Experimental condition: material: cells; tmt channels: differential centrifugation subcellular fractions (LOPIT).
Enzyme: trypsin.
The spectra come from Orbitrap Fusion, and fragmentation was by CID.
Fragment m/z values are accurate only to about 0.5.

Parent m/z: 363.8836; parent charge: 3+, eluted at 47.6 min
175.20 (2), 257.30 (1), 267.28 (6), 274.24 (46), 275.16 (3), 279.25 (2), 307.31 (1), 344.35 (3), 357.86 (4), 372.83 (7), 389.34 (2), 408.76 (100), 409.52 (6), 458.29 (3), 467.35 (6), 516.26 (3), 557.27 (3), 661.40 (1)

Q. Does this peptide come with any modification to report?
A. The answer is yes: a TMT 6/10/11-plex tag on the N-terminus.

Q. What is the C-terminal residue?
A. Arginine, i.e. R.

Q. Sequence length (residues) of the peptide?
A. It contains 7 residues.

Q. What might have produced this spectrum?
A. [TMT6plex]-FRPADVR
Estimated confidence: almost certain
Could also be: none found

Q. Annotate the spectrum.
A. y1 +R at 175.20; y2 +V at 274.24; y5 +PAD at 557.27; b2 2+ +[TMT6plex]-FR at 267.28; b5 2+ +PAD at 408.76; b6 2+ +V at 458.29; b2-NH3 at 516.26

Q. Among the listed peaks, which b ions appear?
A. b2, b5 and b6.